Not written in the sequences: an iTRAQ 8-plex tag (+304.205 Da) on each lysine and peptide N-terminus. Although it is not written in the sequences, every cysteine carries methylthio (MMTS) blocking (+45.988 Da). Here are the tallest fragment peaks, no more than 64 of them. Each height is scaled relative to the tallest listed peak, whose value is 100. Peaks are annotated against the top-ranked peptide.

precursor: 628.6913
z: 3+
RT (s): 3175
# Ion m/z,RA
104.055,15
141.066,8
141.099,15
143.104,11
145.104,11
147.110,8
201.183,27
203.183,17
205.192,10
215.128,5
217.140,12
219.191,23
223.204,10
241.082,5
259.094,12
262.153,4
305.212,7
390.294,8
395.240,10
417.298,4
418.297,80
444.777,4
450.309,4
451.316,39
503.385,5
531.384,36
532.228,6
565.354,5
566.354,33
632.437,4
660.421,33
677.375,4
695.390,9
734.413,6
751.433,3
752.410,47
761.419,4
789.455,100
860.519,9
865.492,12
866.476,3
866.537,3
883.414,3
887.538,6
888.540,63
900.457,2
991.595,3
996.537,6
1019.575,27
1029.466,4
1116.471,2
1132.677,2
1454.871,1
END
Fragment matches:
ion	m/z
y1 +K	451.32
y2 +D	566.35
y3 +E	695.39
y4 +G	752.41
y5 +I	865.49
y6 +M	996.54
b1 +L	418.30
b2 +I	531.38
b3 +E	660.42
b4 +E	789.46
b5 +V	888.54
b6 +M	1019.58
b7 +I	1132.68
y3-H2O	677.38
y4-H2O	734.41
a1	390.29
a2	503.39
a3	632.44
int(EE-H2O)	241.08
int(EE)	259.09
immonium M	104.06
intact tag	305.21
Putative peptide: LIEEVMIGEDK [99%]
Cleavages seen: 10 of 10
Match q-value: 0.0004
Source protein: T-complex protein 1 subunit beta (CCT2, P78371)
Protein's organism: Homo sapiens

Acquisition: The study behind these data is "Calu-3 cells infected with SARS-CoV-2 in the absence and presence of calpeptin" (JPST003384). This one is from Homo sapiens. Recorded for this sample: strain: Calu-3; material: cells. Digestion of the proteins employed trypsin. Acquisition instrument: TripleTOF 5600.